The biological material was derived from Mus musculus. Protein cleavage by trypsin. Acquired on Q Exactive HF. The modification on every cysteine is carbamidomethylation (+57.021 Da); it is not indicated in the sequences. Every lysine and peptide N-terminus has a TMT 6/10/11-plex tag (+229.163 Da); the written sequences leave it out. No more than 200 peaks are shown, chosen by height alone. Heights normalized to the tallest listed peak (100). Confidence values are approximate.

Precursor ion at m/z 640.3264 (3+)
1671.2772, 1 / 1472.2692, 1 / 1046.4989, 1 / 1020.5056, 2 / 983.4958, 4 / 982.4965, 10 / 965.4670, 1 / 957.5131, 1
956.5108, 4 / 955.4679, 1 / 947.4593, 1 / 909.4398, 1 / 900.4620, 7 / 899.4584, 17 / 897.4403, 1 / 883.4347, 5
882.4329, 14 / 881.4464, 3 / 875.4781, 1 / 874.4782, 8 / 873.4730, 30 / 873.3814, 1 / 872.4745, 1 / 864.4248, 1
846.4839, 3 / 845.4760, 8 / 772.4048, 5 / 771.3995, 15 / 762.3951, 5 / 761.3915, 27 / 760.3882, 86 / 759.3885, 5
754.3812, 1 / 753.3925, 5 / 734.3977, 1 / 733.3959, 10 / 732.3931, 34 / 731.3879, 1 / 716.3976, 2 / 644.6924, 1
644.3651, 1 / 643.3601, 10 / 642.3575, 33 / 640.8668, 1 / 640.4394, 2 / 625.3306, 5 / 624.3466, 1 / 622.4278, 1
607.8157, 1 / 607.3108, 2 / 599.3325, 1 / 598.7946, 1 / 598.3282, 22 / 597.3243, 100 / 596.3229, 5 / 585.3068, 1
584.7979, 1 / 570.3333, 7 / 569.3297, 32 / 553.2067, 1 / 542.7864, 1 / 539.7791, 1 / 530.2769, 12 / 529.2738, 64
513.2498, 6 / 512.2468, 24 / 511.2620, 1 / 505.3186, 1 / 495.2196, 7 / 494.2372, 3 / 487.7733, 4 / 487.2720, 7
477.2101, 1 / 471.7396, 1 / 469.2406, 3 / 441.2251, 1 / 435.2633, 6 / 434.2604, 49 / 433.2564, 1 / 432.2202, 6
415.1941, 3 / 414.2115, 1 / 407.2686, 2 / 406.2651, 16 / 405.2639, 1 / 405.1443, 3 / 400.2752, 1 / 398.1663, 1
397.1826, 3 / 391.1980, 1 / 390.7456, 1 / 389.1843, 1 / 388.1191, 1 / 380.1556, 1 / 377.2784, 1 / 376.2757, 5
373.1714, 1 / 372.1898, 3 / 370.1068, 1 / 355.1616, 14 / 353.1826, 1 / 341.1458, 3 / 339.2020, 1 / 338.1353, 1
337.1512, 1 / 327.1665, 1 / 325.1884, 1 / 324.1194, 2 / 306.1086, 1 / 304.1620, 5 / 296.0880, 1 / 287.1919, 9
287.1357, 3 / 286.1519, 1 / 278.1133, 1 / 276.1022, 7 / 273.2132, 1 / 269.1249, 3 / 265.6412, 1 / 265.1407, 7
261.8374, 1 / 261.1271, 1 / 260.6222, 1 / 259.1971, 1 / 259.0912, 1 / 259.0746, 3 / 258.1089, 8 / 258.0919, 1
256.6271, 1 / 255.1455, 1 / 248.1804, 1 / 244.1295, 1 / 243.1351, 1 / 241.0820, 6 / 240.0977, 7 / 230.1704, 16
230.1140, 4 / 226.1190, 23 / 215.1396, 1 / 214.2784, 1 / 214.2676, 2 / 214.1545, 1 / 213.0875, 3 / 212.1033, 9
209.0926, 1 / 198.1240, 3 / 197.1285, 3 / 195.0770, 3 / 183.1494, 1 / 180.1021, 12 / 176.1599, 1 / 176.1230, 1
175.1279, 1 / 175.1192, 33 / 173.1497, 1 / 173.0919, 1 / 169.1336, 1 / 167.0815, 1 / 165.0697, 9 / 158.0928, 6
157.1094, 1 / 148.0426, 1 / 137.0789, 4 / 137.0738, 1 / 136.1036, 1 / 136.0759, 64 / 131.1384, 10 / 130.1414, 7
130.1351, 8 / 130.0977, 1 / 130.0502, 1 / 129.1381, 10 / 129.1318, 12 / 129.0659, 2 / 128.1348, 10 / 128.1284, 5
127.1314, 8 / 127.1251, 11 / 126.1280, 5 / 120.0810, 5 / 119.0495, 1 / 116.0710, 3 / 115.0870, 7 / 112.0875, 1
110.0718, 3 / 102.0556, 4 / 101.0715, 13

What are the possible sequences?
GFYYLM(ox)QELPQER
How sure: 0.99

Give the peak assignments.
- b3, 597.3243
- b4, 760.3882
- y4, 529.2738
- imm(Y), 136.0759
- b2, 434.2604
- a4, 732.3931
- y5, 642.3575
- y1, 175.1192
- a3, 569.3297
- b5, 873.4730
- b4 isotope, 761.3915
- y4-NH3, 512.2468
- int PQ, 226.1190
- b3 isotope, 598.3282
- y7, 899.4584
- intact tag, 230.1704
- a2, 406.2651
- y6, 771.3995
- y7-NH3, 882.4329
- int PQE, 355.1616
- imm(Q), 101.0715
- tag reporter, 129.1318
- y4 isotope, 530.2769
- tag reporter, 127.1251
- tag reporter, 131.1384
- y8-CH4SO, 982.4965
- tag reporter, 129.1381
- tag reporter, 128.1348
- y5 isotope, 643.3601
- a4 isotope, 733.3959
- b1, 287.1919
- b5 isotope, 874.4782
- tag reporter, 127.1314
- tag reporter, 130.1351
- a5, 845.4760
- int QE, 258.1089
- tag reporter, 130.1414
- y4^2, 265.1407
- a3 isotope, 570.3333
- y7 isotope, 900.4620
- int QE-H2O, 240.0977
- int M(ox)Q, 276.1022
- b2 isotope, 435.2633
- y4-NH3 isotope, 513.2498
- y3, 432.2202
- y1-NH3, 158.0928
- y6-H2O, 753.3925
- y2, 304.1620
- tag reporter, 126.1280
- tag reporter, 128.1284
- y6 isotope, 772.4048
- y5-NH3, 625.3306
- imm(F), 120.0810
- y7-NH3 isotope, 883.4347
- b4 2nd isotope, 762.3951
- b6-CH4SO, 956.5108
- imm(E), 102.0556
- int QE-CO, 230.1140
- imm(Y) isotope, 137.0789
- y8-CH4SO isotope, 983.4958
- y7-H2O, 881.4464
- int PQ-CO, 198.1240
- y3-NH3, 415.1941
- a5 isotope, 846.4839
- y2-NH3, 287.1357
- int M(ox)QE, 405.1443
- b6, 1020.5056
- a2 isotope, 407.2686
- imm(R-NH3), 112.0875
- int LM(ox), 261.1271
- y4-NH3^2, 256.6271
- y4-H2O, 511.2620
- int PQE-H2O, 337.1512
- b6-CH4SO isotope, 957.5131
- int EL-CO, 215.1396
- a1, 259.1971
- y4^2 isotope, 265.6412
- y8, 1046.4989
- y6-NH3, 754.3812
- y5-H2O, 624.3466
- y1 isotope, 176.1230
- int EL, 243.1351
- a4 2nd isotope, 734.3977
- int LPQ, 339.2020
- y2-H2O, 286.1519
- b3 2nd isotope, 599.3325
- b5 2nd isotope, 875.4781
- y3-H2O, 414.2115
- int LM(ox)Q, 389.1843
- y5 2nd isotope, 644.3651
- y7-H2O^2, 441.2251
- y1-H2O, 157.1094

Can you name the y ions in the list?
y1, y2, y3, y4, y5, y6, y7 and y8.

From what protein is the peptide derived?
Long-chain specific acyl-CoA dehydrogenase, mitochondrial (Acadl, P51174), residues 280 to 292.

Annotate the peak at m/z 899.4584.
At m/z 899.4584 the ion is y7, which denotes the last 7 residues (QELPQER), charge 1+.